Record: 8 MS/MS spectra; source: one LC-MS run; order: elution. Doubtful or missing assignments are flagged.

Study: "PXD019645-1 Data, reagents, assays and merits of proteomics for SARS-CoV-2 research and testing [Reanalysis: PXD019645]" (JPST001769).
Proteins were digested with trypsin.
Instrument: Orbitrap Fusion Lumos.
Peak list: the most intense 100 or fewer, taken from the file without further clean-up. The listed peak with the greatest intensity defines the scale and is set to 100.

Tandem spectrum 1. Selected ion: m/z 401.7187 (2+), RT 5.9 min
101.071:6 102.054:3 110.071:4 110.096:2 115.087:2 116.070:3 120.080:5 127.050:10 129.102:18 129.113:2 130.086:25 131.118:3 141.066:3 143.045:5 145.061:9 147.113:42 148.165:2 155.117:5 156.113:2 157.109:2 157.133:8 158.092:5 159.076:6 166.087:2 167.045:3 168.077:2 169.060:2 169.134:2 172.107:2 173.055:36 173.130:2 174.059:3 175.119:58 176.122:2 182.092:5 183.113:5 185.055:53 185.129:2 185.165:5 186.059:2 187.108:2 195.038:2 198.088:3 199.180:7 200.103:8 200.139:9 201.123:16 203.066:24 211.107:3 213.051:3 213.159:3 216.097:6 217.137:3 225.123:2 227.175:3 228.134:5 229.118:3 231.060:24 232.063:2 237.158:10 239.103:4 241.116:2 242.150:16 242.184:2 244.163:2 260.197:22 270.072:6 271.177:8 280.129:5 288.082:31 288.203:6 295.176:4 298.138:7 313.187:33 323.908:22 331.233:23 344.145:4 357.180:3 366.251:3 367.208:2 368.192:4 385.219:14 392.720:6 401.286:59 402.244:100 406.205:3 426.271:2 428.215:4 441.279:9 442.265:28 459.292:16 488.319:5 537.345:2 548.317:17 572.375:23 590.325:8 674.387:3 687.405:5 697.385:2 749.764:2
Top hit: EVDQAIK
Probability correct: 0.60
Matched peaks:
  101.071 imm. Q
  102.054 a1
  129.102 y1-H2O
  130.086 y1-NH3
  147.113 y1
  201.123 a2
  211.107 b2-H2O
  229.118 b2
  242.184 y2-H2O
  260.197 y2
  313.187 int. QAI
  331.233 y3
  344.145 b3
  428.215 int. DQAI
  441.279 y4-H2O
  442.265 y4-NH3
  459.292 y4

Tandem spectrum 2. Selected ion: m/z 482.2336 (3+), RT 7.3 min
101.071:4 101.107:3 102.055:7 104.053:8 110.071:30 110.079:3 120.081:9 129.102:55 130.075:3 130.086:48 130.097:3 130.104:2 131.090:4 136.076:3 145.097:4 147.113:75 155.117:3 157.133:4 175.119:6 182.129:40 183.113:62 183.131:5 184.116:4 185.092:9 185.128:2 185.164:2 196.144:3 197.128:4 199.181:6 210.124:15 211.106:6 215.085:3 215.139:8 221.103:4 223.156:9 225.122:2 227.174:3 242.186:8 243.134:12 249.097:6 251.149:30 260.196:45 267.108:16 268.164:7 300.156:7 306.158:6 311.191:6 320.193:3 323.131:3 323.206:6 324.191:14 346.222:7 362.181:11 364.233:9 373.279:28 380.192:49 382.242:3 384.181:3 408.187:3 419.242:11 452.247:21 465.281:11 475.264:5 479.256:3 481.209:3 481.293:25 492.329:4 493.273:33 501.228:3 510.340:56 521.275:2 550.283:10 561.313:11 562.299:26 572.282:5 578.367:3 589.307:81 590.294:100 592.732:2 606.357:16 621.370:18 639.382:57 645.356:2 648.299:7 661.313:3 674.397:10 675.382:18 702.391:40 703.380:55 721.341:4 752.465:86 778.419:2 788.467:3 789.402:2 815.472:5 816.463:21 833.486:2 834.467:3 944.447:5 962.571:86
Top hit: LLHDC(+57.02)QQMLMR
Probability correct: 0.90
Elemental formula: C59H101N19O17S3
Error: +0.3 ppm
Matched intensity: 8%
Backbone bonds with an ion: 8 of 10
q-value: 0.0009
Matched peaks:
  101.071 imm. Q
  104.053 imm. M
  110.071 imm. H
  175.119 y1
  199.181 a2
  210.124 y3^2
  227.174 b2
  306.158 y2
  346.222 b3-H2O
  364.233 b3
  384.181 b6^2
  419.242 y3
  479.256 b4
  550.283 y4
  661.313 y5-NH3

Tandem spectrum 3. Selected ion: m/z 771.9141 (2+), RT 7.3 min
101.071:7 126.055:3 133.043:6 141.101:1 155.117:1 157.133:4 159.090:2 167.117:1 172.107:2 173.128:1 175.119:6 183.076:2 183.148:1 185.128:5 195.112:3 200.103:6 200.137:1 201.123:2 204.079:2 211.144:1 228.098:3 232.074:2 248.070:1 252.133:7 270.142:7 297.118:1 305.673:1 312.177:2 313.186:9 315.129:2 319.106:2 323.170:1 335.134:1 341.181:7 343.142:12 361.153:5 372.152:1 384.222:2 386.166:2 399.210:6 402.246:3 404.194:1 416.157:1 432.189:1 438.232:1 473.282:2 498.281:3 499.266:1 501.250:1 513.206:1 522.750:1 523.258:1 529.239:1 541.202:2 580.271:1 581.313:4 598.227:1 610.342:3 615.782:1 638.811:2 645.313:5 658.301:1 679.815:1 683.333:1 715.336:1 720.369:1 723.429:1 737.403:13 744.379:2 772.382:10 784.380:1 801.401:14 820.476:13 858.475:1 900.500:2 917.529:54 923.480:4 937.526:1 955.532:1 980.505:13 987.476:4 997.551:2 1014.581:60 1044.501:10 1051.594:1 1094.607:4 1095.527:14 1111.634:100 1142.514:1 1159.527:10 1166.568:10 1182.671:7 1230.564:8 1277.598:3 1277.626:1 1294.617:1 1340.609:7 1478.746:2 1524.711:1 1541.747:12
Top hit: LSC(+57.02)APPPPIHAINR
Probability correct: 0.99
Elemental formula: C68H111N21O18S
Error: -0.0 ppm
Matched intensity: 56%
Backbone bonds with an ion: 11 of 13
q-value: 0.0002
Matched peaks:
  133.043 imm. C(cam)
  157.133 int. AI-CO
  167.117 int. PP-CO
  173.128 a2
  175.119 y1
  183.148 int. PI-CO
  185.128 int. AI
  195.112 int. PP
  201.123 b2
  204.079 int. C(+57.02)A-CO
  211.144 int. PI
  232.074 int. C(+57.02)A
  248.070 int. SC(+57.02)
  319.106 int. SC(+57.02)A
  343.142 b3-H2O
  361.153 b3
  402.246 y3
  404.194 a4
  416.157 int. SC(+57.02)AP
  432.189 b4
  473.282 y4
  501.250 a5
  529.239 b5
  610.342 y5
  723.429 y6
  820.476 y7
  900.500 y8-NH3
  917.529 y8
  997.551 y9-NH3
  1014.581 y9
  1094.607 y10-NH3
  1111.634 y10
  1182.671 y11

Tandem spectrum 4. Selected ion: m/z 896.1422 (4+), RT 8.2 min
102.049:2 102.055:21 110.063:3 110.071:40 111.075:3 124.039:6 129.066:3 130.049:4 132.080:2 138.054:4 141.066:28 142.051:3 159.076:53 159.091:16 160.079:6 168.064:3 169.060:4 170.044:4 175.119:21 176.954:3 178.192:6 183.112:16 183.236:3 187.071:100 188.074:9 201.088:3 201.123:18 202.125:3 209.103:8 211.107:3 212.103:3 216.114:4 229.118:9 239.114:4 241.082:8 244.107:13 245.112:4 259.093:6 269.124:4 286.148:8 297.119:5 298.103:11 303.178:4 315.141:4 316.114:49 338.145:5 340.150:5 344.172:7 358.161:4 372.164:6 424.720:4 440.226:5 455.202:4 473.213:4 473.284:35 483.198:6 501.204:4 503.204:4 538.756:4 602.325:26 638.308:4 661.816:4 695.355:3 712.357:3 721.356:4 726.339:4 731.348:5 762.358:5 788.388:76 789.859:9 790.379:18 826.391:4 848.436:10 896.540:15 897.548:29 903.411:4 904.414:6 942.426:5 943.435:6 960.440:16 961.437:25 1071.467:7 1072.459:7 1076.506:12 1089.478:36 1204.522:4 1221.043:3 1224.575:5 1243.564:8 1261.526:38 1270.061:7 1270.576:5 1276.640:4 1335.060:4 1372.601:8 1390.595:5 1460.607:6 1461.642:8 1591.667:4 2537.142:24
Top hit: GEEVEGAGWMPGREPTTHAEAQGDEGDGEEGLQR
Probability correct: 0.90
Elemental formula: C146H221N45O59S
Error: -0.0 ppm
Matched intensity: 67%
Backbone bonds with an ion: 13 of 33
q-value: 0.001
Matched peaks:
  102.055 imm. E
  110.071 imm. H
  111.075 imm. H+i
  129.066 int. GA
  159.076 a2
  159.091 imm. W
  160.079 a2+i
  169.060 b2-H2O
  175.119 y1
  187.071 b2
  188.074 b2+i
  201.088 int. AE
  201.123 int. EV-CO
  202.125 int. EV-CO+i
  209.103 int. HA
  211.107 int. EV-H2O
  216.114 int. GW-CO
  229.118 int. EV
  239.114 int. TH
  241.082 int. EE-H2O
  244.107 int. GW
  245.112 int. GW+i
  259.093 int. EE
  286.148 y2-NH3
  298.103 b3-H2O
  303.178 y2
  316.114 b3
  338.145 int. HAE
  340.150 int. EEV-H2O
  358.161 int. EEV
  372.164 int. GAGW
  440.226 int. PGRE
  473.284 y4
  602.325 y5
  788.388 y7
  903.411 y8
  942.426 y9-H2O
  943.435 y9-H2O+i
  960.440 y9
  961.437 b18^2
  1071.467 y10-H2O
  1089.478 y10
  1261.526 y12
  1460.607 y14

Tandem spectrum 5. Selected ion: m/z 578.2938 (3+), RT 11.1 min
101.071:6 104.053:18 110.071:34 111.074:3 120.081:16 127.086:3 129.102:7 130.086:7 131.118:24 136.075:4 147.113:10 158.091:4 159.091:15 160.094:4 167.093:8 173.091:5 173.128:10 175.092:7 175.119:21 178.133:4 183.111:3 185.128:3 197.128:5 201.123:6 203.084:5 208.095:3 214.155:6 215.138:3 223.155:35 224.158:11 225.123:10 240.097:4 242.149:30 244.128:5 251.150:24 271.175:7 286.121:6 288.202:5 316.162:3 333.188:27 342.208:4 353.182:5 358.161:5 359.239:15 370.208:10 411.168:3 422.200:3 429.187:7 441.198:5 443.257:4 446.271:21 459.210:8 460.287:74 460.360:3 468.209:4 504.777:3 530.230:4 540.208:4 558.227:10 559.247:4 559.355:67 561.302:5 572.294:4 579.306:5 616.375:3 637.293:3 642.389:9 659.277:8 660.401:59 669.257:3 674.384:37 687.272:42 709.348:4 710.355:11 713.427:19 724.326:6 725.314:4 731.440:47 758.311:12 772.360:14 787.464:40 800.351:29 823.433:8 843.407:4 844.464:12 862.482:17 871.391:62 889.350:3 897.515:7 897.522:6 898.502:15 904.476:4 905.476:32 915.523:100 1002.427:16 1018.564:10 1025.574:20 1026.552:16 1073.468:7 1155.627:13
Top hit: unknown

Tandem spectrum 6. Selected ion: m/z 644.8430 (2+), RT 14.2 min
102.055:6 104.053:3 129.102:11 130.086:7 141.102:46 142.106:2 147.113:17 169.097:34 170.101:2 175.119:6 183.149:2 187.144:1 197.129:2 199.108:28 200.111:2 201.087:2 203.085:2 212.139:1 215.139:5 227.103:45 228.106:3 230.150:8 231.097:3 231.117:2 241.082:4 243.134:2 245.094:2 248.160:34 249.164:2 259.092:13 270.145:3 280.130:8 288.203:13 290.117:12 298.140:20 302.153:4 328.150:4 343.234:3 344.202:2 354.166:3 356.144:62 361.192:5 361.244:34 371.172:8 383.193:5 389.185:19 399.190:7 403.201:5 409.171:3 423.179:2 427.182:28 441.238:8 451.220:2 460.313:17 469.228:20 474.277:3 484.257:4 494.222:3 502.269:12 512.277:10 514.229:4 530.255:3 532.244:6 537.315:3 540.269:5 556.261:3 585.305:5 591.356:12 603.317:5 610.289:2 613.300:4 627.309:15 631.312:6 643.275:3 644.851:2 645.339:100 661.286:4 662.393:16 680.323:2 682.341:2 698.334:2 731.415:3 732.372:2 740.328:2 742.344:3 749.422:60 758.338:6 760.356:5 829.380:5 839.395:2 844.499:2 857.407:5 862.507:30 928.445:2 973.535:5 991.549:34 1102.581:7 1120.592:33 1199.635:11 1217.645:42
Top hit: unidentified

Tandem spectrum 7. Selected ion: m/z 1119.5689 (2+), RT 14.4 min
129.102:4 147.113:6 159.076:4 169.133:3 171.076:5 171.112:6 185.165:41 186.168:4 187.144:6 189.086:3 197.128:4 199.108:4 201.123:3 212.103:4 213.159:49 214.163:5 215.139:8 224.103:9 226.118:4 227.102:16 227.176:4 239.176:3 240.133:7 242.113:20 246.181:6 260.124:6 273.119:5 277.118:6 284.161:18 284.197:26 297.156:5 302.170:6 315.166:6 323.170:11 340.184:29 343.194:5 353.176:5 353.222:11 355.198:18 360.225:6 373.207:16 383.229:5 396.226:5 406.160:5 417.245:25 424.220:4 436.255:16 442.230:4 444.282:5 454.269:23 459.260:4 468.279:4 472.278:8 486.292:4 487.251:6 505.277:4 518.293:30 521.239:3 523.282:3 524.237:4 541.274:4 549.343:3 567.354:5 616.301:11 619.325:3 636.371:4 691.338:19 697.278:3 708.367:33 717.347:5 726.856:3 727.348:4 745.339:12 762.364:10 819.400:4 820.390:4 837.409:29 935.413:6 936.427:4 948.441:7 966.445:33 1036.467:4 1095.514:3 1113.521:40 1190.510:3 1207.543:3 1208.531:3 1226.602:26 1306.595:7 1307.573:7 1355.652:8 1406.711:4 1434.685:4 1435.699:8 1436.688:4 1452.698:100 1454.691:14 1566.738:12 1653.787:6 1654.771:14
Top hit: no reliable match

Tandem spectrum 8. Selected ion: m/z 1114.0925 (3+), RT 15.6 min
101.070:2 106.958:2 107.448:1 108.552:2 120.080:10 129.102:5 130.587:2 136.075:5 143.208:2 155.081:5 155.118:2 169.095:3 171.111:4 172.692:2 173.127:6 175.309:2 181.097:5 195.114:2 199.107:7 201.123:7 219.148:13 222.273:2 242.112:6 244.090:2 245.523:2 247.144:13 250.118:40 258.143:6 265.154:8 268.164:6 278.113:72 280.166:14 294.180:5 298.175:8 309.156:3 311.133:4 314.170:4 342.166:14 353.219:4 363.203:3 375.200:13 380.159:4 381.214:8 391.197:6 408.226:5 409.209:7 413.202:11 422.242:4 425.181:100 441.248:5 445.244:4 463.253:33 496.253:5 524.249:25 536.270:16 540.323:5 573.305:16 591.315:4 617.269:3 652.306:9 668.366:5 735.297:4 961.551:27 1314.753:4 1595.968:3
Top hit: not identified